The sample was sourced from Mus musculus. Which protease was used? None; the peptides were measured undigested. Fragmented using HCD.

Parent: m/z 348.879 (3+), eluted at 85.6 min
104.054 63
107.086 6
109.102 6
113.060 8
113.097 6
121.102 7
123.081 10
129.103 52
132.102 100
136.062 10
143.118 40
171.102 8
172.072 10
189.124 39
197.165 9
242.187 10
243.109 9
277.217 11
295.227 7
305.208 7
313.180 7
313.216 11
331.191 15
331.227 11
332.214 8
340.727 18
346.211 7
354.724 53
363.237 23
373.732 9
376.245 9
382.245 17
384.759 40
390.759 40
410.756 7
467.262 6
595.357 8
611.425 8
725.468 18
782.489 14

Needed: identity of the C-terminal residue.
Leucine or isoleucine (L/I)

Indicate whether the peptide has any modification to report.
No.

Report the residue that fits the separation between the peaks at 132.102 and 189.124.
For a gap of 57.022, the match is glycine (G), with residue mass 57.021.

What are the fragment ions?
- y_1 +L, 132.102
- y_2 +G, 189.124
- b_2 +KL, 242.187
- b_6, 611.425
- b_7 +N, 725.468
- b_7(2+), 363.237
- b_7-17(2+), 354.724
- internal GN, 172.072
- internal AGN, 243.109
- immonium M, 104.054

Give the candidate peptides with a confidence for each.
KLKIAGNMGL - 99%

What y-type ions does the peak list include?
y1 and y2.